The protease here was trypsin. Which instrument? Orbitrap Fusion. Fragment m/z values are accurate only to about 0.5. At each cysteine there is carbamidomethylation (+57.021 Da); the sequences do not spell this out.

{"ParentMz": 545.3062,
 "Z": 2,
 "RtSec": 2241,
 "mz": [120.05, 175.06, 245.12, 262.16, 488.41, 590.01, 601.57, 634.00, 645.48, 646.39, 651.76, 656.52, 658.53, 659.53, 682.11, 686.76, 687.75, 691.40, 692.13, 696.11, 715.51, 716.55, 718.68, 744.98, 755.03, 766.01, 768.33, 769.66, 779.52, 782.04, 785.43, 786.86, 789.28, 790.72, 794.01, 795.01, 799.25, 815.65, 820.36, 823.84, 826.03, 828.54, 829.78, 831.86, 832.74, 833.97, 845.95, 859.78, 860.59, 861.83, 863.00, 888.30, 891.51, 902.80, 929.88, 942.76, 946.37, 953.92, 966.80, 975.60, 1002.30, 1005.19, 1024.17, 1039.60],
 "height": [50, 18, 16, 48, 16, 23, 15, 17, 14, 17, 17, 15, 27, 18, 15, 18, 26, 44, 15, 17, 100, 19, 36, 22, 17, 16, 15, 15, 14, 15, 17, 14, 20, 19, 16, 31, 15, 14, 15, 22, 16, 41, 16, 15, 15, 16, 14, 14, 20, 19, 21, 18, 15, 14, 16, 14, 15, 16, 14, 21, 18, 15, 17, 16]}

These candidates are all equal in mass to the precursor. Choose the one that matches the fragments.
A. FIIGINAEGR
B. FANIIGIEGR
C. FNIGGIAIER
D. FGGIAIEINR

Select C (FNIGGIAIER).

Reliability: near certain, 99%
Assigned peaks: 175.06 y1, 245.12 b2-NH3, 262.16 b2, 488.41 y4, 601.57 y5, 658.53 y6, 715.51 y7, 716.55 y7 13C, 828.54 y8, 942.76 y9